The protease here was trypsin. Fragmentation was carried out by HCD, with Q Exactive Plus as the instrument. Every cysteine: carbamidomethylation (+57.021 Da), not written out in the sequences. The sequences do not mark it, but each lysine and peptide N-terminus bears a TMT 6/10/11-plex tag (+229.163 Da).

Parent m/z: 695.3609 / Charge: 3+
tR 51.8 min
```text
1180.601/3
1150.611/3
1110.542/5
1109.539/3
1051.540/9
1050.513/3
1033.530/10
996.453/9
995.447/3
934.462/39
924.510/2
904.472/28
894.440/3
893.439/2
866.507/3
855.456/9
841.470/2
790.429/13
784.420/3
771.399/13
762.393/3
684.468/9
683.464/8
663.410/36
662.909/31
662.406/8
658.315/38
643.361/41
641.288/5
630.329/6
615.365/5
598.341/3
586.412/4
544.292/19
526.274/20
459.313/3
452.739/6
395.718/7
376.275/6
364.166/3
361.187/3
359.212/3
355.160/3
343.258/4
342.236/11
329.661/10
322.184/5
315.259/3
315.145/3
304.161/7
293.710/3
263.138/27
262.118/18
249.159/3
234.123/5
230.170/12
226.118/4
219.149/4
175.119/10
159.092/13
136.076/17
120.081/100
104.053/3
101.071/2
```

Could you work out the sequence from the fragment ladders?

The precursor at m/z 695.3609 with charge 3+ has a neutral mass of 2083.061 Da.

y series (read from the C-terminus; start 19.018, water plus a proton):
y1 175.119: +156.101 = R
y2 304.161: +129.042 = E
y? 658.315: +354.154 = residues not identified by this step
y? 771.399: +113.084 = L/I
y? 934.462: +163.063 = Y
y? 1033.530: +99.068 = V
y? 1180.601: +147.071 = F
The last y ion falls 903.47 short of MH+, which corresponds to residues not identified by this step

Stepping through the b ions from the N-terminus, beginning from a proton (1.007):
b1 359.212: +358.205 = E with the terminal +229.16
b3 544.292: +185.080 = perhaps A + N, or G + Q (order unknown)
b4 643.361: +99.069 = V
b5 790.429: +147.068 = F
b6 904.472: +114.043 = N
b7 1051.540: +147.068 = F
b8 1150.611: +99.071 = V

Combined: E[185.080]VFNFVYL[354.154]ER. These steps give only the mass of each gap. L stands for leucine or isoleucine, which have the same mass.

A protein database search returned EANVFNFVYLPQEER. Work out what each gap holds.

185.080: AN, 185.080 by calculation
354.154: PQE, 354.154 by calculation
Total: 2083.058 Da calculated, 2083.061 Da from the precursor.

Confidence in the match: 99%
Assignments:
101.071	imm. Q
120.081	imm. F
136.076	imm. Y
175.119	y(1)
226.118	int. PQ
230.170	cleaved tag
234.123	int. FN-CO
262.118	int. FN
263.138	int. VY
304.161	y(2)
329.661	y(5) 2+
355.160	int. PQE
359.212	b(1)
361.187	int. NVF
544.292	b(3)
615.365	a(4)
641.288	y(5)-NH3
643.361	b(4)
658.315	y(5)
771.399	y(6)
790.429	b(5)
904.472	b(6)
934.462	y(7)
1033.530	y(8)
1051.540	b(7)
1150.611	b(8)
1180.601	y(9)